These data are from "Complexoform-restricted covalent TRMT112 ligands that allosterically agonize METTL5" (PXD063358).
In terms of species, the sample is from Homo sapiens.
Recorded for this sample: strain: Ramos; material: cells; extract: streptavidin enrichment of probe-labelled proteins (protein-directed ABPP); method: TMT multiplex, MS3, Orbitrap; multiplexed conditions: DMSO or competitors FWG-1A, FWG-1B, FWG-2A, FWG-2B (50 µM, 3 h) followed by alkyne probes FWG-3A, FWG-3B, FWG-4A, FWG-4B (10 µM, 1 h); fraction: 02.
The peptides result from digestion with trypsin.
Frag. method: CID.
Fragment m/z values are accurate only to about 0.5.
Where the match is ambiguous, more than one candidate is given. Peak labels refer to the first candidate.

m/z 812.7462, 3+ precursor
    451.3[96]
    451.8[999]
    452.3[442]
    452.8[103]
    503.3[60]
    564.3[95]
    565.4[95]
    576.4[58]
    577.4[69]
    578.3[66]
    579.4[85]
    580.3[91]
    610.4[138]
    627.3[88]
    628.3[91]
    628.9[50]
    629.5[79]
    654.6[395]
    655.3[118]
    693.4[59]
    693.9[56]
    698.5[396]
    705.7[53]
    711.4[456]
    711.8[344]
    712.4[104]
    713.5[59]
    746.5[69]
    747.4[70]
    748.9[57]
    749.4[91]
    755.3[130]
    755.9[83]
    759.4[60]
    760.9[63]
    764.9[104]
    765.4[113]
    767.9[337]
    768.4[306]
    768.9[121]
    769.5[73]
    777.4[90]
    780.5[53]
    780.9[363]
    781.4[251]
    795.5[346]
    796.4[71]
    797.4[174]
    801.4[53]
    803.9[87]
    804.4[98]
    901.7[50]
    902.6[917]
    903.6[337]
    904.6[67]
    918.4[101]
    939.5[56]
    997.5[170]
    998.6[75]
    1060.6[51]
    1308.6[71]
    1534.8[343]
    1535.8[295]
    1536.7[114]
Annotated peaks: y1 = 451.3 | y2 = 579.4 | y5 = 902.6 | y5++ = 451.8 | b9 = 1308.6 | b9++ = 654.6 | b10++ = 711.4 | b11 = 1534.8 | b11++ = 767.9 | y6-H2O = 997.5 | b7-H2O = 1060.6 | y5 isotope = 903.6 | b11 isotope = 1535.8
Leading candidate: (tmtpro)-TSPDEDEDDLLPPEQK(tmtpro) - 0.90
Monoisotopic mass: 2435.2201 Da
Mass error: -1.4 ppm
Matched intensity: 43%
Backbone bonds with an ion: 5 of 15
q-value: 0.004
Species: Homo sapiens
Precursor neutral mass: 2435.217 Da